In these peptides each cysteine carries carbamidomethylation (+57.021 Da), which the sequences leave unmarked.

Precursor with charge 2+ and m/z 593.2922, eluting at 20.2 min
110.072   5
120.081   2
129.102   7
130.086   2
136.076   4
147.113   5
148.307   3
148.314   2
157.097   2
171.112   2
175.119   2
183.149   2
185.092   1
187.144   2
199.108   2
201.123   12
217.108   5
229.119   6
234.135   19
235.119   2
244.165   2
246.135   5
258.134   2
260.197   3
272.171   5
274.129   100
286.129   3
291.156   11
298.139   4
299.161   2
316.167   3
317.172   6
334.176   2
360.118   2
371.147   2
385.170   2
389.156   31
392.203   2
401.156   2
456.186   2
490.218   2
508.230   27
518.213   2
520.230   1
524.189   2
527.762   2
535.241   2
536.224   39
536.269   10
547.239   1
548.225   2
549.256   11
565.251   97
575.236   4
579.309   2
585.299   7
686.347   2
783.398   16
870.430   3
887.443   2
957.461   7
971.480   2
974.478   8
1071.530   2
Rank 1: DLSSPTPSEPR
How sure: highly likely, 90%
Not ruled out: none
Mods: none | Formula: C49H80N14O20 | Theoretical neutral mass: 1184.5673 Da | Precursor mass error: +2.1 ppm | Intensity explained: 13% | Bond coverage: 7 of 10 | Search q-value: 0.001 | Protein: E3 ubiquitin-protein ligase PDZRN3 (PDZRN3, Q9UPQ7) | Order taken from the database: D1-L2, P7-E9
Matched peaks:
y1: 175.119
a2: 201.123
b2: 229.119
y2: 272.171
b3-H2O: 298.139
b4-H2O: 385.170
y7++: 392.203
y5: 585.299
y6: 686.347
y7: 783.398
y8: 870.430
y9: 957.461

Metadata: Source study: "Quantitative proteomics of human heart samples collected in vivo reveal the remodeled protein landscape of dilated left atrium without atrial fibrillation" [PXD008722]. The origin of the sample is Homo sapiens. Conditions of this sample: material: right atrium biopsy; clinical group: mitral valve regurgitation; fraction: 9. Digestion: trypsin. Run on Q Exactive, fragmented with HCD.